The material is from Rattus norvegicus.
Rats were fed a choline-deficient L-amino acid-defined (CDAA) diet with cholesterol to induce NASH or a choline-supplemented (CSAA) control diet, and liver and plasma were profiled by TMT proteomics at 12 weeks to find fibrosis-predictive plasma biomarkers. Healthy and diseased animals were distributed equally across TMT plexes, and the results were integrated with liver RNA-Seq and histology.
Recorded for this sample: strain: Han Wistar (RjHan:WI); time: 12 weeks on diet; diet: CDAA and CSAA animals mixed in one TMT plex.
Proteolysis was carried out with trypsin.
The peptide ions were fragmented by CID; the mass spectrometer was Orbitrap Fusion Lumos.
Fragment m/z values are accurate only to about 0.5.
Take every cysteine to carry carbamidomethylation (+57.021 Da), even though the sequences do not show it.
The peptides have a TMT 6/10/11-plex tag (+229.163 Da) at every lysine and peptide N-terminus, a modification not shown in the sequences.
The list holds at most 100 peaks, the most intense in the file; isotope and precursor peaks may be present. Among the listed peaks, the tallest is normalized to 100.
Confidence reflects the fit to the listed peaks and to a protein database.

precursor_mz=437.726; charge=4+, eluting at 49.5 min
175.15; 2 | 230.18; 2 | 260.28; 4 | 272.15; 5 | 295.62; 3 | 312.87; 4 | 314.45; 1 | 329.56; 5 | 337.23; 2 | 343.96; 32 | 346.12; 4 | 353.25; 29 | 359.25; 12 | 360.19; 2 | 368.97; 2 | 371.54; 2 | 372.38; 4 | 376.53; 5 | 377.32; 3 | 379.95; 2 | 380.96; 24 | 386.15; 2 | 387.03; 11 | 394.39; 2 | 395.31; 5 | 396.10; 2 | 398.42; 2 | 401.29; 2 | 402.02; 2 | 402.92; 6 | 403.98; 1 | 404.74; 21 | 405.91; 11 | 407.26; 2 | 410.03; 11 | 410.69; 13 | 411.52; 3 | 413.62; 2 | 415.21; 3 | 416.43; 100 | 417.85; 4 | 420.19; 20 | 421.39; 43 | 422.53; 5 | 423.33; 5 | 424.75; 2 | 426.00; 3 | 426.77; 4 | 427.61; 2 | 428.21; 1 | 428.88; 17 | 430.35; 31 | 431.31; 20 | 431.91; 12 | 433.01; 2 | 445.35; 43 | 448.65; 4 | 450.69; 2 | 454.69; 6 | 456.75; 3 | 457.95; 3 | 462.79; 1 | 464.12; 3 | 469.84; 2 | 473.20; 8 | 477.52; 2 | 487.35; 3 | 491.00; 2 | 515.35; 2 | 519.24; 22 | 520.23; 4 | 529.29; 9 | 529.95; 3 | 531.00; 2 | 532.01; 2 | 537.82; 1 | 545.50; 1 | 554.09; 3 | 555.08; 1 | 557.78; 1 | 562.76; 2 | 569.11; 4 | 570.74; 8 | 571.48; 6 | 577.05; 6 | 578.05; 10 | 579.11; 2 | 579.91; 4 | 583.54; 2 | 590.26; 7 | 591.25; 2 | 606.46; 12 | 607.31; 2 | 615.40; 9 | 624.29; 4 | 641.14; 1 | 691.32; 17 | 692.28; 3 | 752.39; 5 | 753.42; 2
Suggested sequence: VSAHQHPATACSPR
Reliability: 99%
Next best: -
Formula: C70[13C]4H119N24[15N]O22S
Calculated mass: 1746.8787 Da
Intensity explained: 47%
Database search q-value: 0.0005
Protein match: 5-oxoprolinase (Oplah, P97608)
Location: 591-604
Measured neutral mass: 1746.875 Da
Specificity: one end was not made by the enzyme
Residues the ladder does not order: V1-S2, P7-A8, P13-R14
Fragment assignments:
b2+: 416.43
y11+++ or y8-H2O++: 421.39
b6++ or y12+++: 445.35
y8++: 430.35
y4+: 519.24
y6+: 691.32
b10+++: 410.69
y3+: 359.25
b4-H2O+ or b10-H2O++: 606.46
b9+++: 387.03
b8++: 529.29
b10++: 615.40
y5+: 590.26
b5+: 752.39
y2+: 272.15
y4+ M+1: 520.23
b4+: 624.29
y6+ M+1: 692.28
b3+: 487.35
y5+ M+1: 591.25
b5+ M+1: 753.42
y3+ M+1: 360.19